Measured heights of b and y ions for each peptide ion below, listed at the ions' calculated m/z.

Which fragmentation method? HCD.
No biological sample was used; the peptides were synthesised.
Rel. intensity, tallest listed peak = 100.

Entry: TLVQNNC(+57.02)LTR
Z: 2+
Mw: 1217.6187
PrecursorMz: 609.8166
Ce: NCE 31
peaks:
  - mz: 175.1190
    i: 13
    annotation: "y1"
  - mz: 215.1390
    i: 100
    annotation: "b2"
  - mz: 276.1666
    i: 13
    annotation: "y2"
  - mz: 314.2074
    i: 10
    annotation: "b3"
  - mz: 332.1658
    i: 1
    annotation: "y5(2+)"
  - mz: 389.1872
    i: 1
    annotation: "y6(2+)"
  - mz: 389.2507
    i: 7
    annotation: "y3"
  - mz: 442.2660
    i: 2
    annotation: "b4"
  - mz: 453.2165
    i: 10
    annotation: "y7(2+)"
  - mz: 502.7507
    i: 7
    annotation: "y8(2+)"
  - mz: 549.2814
    i: 10
    annotation: "y4"
  - mz: 556.3090
    i: 1
    annotation: "b5"
  - mz: 559.2928
    i: 1
    annotation: "y9(2+)"
  - mz: 663.3243
    i: 14
    annotation: "y5"
  - mz: 670.3519
    i: 1
    annotation: "b6"
  - mz: 777.3672
    i: 54
    annotation: "y6"
  - mz: 830.3825
    i: 1
    annotation: "b7"
  - mz: 905.4258
    i: 77
    annotation: "y7"
  - mz: 1004.4942
    i: 61
    annotation: "y8"
  - mz: 1117.5782
    i: 1
    annotation: "y9"

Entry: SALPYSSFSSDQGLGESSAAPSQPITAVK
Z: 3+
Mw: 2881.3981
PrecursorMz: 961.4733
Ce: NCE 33
peaks:
  - mz: 147.1128
    i: 12
    annotation: "y1"
  - mz: 159.0764
    i: 13
    annotation: "b2"
  - mz: 246.1812
    i: 6
    annotation: "y2"
  - mz: 272.1605
    i: 9
    annotation: "b3"
  - mz: 317.2183
    i: 5
    annotation: "y3"
  - mz: 369.2133
    i: 3
    annotation: "b4"
  - mz: 418.2660
    i: 11
    annotation: "y4"
  - mz: 470.7767
    i: 16
    annotation: "y9(2+)"
  - mz: 506.2953
    i: 3
    annotation: "y10(2+)"
  - mz: 532.2766
    i: 4
    annotation: "b5"
  - mz: 628.4028
    i: 41
    annotation: "y6"
  - mz: 706.3406
    i: 2
    annotation: "b7"
  - mz: 756.4614
    i: 4
    annotation: "y7"
  - mz: 843.4935
    i: 9
    annotation: "y8"
  - mz: 853.4091
    i: 2
    annotation: "b8"
  - mz: 940.4411
    i: 5
    annotation: "b9"
  - mz: 940.5462
    i: 100
    annotation: "y9"
  - mz: 1011.5833
    i: 29
    annotation: "y10"
  - mz: 1082.6205
    i: 14
    annotation: "y11"
  - mz: 1142.5000
    i: 2
    annotation: "b11"
  - mz: 1169.6525
    i: 10
    annotation: "y12"
  - mz: 1256.6844
    i: 10
    annotation: "y13"
  - mz: 1327.5801
    i: 7
    annotation: "b13"
  - mz: 1440.6642
    i: 2
    annotation: "b14"
  - mz: 1442.7485
    i: 5
    annotation: "y15"

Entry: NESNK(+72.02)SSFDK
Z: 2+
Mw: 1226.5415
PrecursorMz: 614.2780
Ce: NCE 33
peaks:
  - mz: 147.1128
    i: 41
    annotation: "y1"
  - mz: 244.0928
    i: 41
    annotation: "b2"
  - mz: 262.1397
    i: 34
    annotation: "y2"
  - mz: 331.1248
    i: 8
    annotation: "b3"
  - mz: 409.2082
    i: 18
    annotation: "y3"
  - mz: 496.2402
    i: 35
    annotation: "y4"
  - mz: 541.2253
    i: 7
    annotation: "b9(2+)"
  - mz: 583.2722
    i: 59
    annotation: "y5"
  - mz: 645.2839
    i: 4
    annotation: "b5"
  - mz: 783.3883
    i: 23
    annotation: "y6"
  - mz: 897.4312
    i: 36
    annotation: "y7"
  - mz: 984.4633
    i: 100
    annotation: "y8"
  - mz: 1113.5059
    i: 5
    annotation: "y9"

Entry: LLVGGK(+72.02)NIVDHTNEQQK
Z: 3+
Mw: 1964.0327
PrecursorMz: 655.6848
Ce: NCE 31
peaks:
  - mz: 138.0893
    i: 1
    annotation: "y2(2+)"
  - mz: 147.1128
    i: 46
    annotation: "y1"
  - mz: 202.1186
    i: 1
    annotation: "y3(2+)"
  - mz: 227.1754
    i: 100
    annotation: "b2"
  - mz: 275.1714
    i: 11
    annotation: "y2"
  - mz: 326.2438
    i: 4
    annotation: "b3"
  - mz: 374.1852
    i: 2
    annotation: "y6(2+)"
  - mz: 383.2653
    i: 2
    annotation: "b4"
  - mz: 403.2299
    i: 4
    annotation: "y3"
  - mz: 442.7147
    i: 7
    annotation: "y7(2+)"
  - mz: 500.2281
    i: 16
    annotation: "y8(2+)"
  - mz: 532.2725
    i: 11
    annotation: "y4"
  - mz: 606.3044
    i: 2
    annotation: "y10(2+)"
  - mz: 663.3259
    i: 15
    annotation: "y11(2+)"
  - mz: 747.3632
    i: 15
    annotation: "y6"
  - mz: 763.3839
    i: 3
    annotation: "y12(2+)"
  - mz: 791.8947
    i: 12
    annotation: "y13(2+)"
  - mz: 820.4053
    i: 67
    annotation: "y14(2+)"
  - mz: 867.5298
    i: 1
    annotation: "b8"
  - mz: 869.9396
    i: 55
    annotation: "y15(2+)"
  - mz: 884.4221
    i: 24
    annotation: "y7"
  - mz: 926.4816
    i: 6
    annotation: "y16(2+)"
  - mz: 999.4490
    i: 16
    annotation: "y8"
  - mz: 1098.5175
    i: 23
    annotation: "y9"
  - mz: 1211.6014
    i: 8
    annotation: "y10"
  - mz: 1325.6444
    i: 9
    annotation: "y11"
  - mz: 1639.8035
    i: 1
    annotation: "y14"